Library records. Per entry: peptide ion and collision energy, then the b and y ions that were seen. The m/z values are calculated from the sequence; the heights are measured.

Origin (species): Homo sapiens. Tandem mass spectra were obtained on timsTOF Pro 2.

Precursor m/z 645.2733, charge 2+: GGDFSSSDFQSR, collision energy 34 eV
262.151	48	y2
377.146	15	b4
390.210	30	y3
464.178	37	b5
537.278	70	y4
551.210	44	b6
638.242	60	b7
652.305	34	y5
739.337	36	y6
826.369	100	y7
900.337	33	b9
913.401	80	y8
1028.396	27	b10
1060.469	43	y9
1115.428	29	b11

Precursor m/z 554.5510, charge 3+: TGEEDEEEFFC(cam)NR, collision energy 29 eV
289.162	50	y2
372.168	100	y5²⁺
449.193	35	y3
532.189	45	b5
596.261	47	y4
661.231	33	b6
743.329	46	y5
790.274	58	b7
919.316	57	b8
1066.385	24	b9

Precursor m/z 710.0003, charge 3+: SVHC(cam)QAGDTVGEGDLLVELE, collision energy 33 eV
261.145	49	y2
428.174	56	b8²⁺
478.698	81	b9²⁺
484.197	35	b4
489.255	35	y4
528.232	80	b10²⁺
556.743	63	b11²⁺
612.256	56	b5
621.264	50	b12²⁺
649.775	79	b13²⁺
683.293	60	b6
707.289	60	b14²⁺
740.314	42	b7
763.831	58	b15²⁺
820.373	42	b16²⁺
855.341	32	b8
869.907	55	b17²⁺
934.428	60	b18²⁺
956.389	100	b9
1055.458	31	b10
1073.536	30	y10

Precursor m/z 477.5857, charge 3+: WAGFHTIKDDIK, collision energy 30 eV
260.197	49	y2
375.224	53	y3
407.206	35	b7²⁺
485.272	72	y8²⁺
490.251	92	y4
558.806	71	y9²⁺
587.317	82	y10²⁺
599.273	42	b5
618.346	69	y5
622.835	100	y11²⁺
642.822	68	b11²⁺
700.320	49	b6
731.430	81	y6
813.404	79	b7
832.477	71	y7
941.499	33	b8
969.536	25	y8

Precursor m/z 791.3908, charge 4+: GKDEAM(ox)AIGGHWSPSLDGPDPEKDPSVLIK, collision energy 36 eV
260.197	52	y2
373.281	57	y3
430.193	44	b4
445.208	14	b9²⁺
450.282	27	y8²⁺
501.230	24	b5
542.248	75	b11²⁺
563.329	99	y10²⁺
635.288	50	b12²⁺
648.266	20	b6
656.434	100	y6
678.804	65	b13²⁺
697.880	52	y13²⁺
719.303	50	b7
755.393	60	y14²⁺
771.461	34	y7
832.387	39	b8
884.902	48	b17²⁺
889.408	37	b9
899.556	49	y8
903.978	28	y17²⁺
946.430	30	b10
947.494	59	y18²⁺
1019.452	85	b20²⁺
1040.533	57	y19²⁺
1083.489	17	b11
1125.651	49	y10
1196.547	7	b23²⁺
1337.731	19	y12
1452.179	23	b28²⁺

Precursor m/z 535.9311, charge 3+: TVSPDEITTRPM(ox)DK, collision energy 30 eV
288.155	45	b3
506.228	48	y4
553.779	70	y9²⁺
599.309	12	b11²⁺
611.293	76	y10²⁺
629.278	70	b6
659.819	100	y11²⁺
703.335	95	y12²⁺
742.362	47	b7
752.869	50	y13²⁺
763.377	38	y6
864.424	42	y7
977.508	29	y8
1106.551	15	y9
1221.578	31	y10

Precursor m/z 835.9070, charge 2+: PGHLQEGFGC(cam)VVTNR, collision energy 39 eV
292.140	77	b3
390.210	24	y3
405.224	42	b4
489.278	60	y4
533.283	34	b5
588.346	48	y5
662.326	100	b6
719.347	59	b7
748.377	58	y6
805.398	28	y7
866.416	19	b8
952.467	28	y8
1009.488	29	y9
1138.531	29	y10
1182.536	28	b11
1266.590	34	y11
1281.604	32	b12
1379.674	26	y12

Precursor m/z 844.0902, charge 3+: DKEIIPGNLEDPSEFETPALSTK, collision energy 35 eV
335.193	47	y3
373.172	34	b3
486.256	85	b4
497.266	32	y9²⁺
599.340	100	b5
605.304	22	y11²⁺
616.366	75	y6
653.830	52	y12²⁺
696.393	56	b6
704.851	53	b13²⁺
717.414	52	y7
753.414	40	b7
769.373	89	b14²⁺
832.407	43	y15²⁺
842.907	53	b15²⁺
846.457	38	y8
867.457	38	b8
907.428	53	b16²⁺
966.465	71	y18²⁺
993.525	24	y9
1023.007	34	y19²⁺
1098.539	58	b20²⁺
1109.584	25	b10
1209.600	19	y11
1224.611	21	b11
1306.652	38	y12
1408.695	35	b13

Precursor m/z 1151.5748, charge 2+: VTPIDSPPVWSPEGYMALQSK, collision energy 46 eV
362.203	100	y3
526.287	90	b5
613.319	70	b6
710.372	42	b7
906.493	58	b9
1026.492	88	y9
1092.572	68	b10
1123.545	24	y10
1396.657	81	y12

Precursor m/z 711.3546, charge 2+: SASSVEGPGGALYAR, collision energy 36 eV
246.156	39	y2
333.140	33	b4
409.219	22	y3
432.209	50	b5
522.303	24	y4
561.251	33	b6
593.341	24	y5
618.273	26	b7
650.362	35	y6
707.383	47	y7
804.436	77	y8
861.458	100	y9
990.500	24	y10
1013.490	21	b12
1176.601	34	y12
1263.633	23	y13

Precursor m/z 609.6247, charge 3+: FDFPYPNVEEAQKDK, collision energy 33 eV
263.103	82	b2
473.746	100	y8²⁺
518.293	38	y4
579.293	78	y10²⁺
589.330	39	y5
660.825	83	y11²⁺
709.352	98	y12²⁺
718.373	46	y6
767.340	62	b6
782.886	70	y13²⁺
783.367	46	b13²⁺
847.416	86	y7
881.383	66	b7
1157.580	36	y10
1320.643	44	y11

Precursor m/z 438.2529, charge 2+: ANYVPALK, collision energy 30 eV
260.197	15	y2
331.234	24	y3
349.151	20	b3
428.287	100	y4
527.355	19	y5
690.419	32	y6

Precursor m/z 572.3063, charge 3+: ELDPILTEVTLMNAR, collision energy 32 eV
358.161	41	b3
360.199	56	y3
491.239	100	y4
604.324	54	y5
630.853	75	y11²⁺
681.382	34	b6
705.371	82	y6
782.429	50	b7
804.440	39	y7
911.472	92	b8
933.482	64	y8
1034.530	55	y9